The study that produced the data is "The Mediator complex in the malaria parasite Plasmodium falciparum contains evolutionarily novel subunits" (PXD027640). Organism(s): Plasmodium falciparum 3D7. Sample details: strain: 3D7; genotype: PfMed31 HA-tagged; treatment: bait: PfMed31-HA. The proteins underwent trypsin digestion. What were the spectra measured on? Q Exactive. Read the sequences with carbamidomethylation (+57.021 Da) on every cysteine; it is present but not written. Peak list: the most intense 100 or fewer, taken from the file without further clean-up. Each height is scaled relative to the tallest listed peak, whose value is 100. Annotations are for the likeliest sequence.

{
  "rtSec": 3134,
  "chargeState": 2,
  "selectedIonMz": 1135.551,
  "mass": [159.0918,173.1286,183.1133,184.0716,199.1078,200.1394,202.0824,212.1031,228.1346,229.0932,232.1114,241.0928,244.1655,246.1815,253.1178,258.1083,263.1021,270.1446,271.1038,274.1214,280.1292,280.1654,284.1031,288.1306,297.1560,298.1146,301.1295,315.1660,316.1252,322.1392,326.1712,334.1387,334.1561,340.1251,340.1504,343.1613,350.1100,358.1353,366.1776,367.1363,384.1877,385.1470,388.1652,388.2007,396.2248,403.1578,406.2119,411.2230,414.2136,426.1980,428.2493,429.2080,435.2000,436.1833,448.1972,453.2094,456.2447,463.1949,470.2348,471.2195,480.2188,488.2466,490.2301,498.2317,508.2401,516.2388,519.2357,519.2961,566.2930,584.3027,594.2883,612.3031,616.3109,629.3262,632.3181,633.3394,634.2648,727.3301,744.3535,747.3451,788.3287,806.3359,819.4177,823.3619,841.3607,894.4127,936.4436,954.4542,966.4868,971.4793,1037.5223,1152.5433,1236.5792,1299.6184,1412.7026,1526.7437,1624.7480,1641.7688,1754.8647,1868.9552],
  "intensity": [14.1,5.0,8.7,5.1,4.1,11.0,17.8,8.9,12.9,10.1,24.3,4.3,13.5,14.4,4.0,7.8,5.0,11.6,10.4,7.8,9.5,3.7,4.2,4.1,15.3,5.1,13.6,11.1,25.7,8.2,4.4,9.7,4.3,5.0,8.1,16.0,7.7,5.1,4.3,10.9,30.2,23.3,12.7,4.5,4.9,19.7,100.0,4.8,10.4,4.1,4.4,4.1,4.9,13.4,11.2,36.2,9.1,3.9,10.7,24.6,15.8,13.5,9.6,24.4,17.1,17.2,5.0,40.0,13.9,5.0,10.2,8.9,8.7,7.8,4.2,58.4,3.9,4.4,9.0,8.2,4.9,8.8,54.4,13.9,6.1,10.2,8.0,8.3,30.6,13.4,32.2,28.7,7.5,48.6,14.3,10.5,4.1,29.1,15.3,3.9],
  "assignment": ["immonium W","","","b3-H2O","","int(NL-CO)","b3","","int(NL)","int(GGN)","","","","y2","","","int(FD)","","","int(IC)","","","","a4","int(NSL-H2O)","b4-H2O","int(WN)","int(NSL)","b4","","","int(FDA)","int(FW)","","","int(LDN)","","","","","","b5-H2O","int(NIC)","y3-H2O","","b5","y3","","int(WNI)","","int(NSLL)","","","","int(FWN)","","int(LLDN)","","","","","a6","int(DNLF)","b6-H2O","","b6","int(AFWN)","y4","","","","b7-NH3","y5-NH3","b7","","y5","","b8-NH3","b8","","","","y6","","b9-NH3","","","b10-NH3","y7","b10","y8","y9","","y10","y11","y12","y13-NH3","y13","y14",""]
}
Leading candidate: SGGNSLLDNLFDAFWNICVK, probability 0.99
Molecular formula: C102H152N26O31S; Backbone bonds with an ion: 16 of 19; Source protein: Choline/ethanolaminephosphotransferase, putative (PF3D7_0628300.1, C6KTB9); Position in protein: 22-41; Measured neutral mass: 2269.087 Da